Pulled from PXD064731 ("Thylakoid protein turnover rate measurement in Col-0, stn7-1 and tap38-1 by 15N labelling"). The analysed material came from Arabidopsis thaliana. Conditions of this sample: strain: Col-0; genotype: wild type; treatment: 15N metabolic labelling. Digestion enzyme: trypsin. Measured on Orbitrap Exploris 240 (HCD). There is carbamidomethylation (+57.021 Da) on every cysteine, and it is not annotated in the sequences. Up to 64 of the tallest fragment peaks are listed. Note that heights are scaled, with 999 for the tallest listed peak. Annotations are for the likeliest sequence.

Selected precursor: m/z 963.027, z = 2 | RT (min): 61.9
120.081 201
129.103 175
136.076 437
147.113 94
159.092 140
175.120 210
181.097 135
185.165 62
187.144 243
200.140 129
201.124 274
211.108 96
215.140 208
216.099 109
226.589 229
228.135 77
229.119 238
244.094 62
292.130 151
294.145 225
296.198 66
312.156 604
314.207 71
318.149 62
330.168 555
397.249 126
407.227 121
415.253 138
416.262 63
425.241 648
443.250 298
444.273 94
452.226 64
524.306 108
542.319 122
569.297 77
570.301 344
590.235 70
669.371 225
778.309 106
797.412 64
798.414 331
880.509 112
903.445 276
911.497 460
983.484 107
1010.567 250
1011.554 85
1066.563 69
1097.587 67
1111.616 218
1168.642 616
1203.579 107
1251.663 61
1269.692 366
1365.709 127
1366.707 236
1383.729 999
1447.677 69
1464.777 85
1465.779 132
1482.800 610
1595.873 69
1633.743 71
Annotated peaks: 175.120: y1 +R; 416.262: y4 +GIA; 798.414: y8; 911.497: y9 +L; 1010.567: y10 +V; 1111.616: y11 +T; 1168.642: y12 +G; 1269.692: y13 +T; 1383.729: y14 +N; 1482.800: y15 +V; 1595.873: y16 +I; 229.119: b2 +EV; 330.168: b3 +T; 443.250: b4 +I; 542.319: b5 +V; 570.301: y6-H2O; 669.371: y7-H2O; 1251.663: y13-H2O; 1365.709: y14-H2O; 1366.707: y14-NH3; 1464.777: y15-H2O; 1465.779: y15-NH3; 211.108: b2-H2O; 312.156: b3-H2O; 425.241: b4-H2O; 524.306: b5-H2O; 797.412: b8-NH3; 201.124: a2; 187.144: int. TI-CO; 215.140: int. TI; 216.099: int. NT; 296.198: int. VTI-H2O; 314.207: int. VTI
Candidate: EVTIVNTGTVLQ[-17.0265]VGDGIAR
Estimated probability: 70%
Neutral mass: 1924.039 Da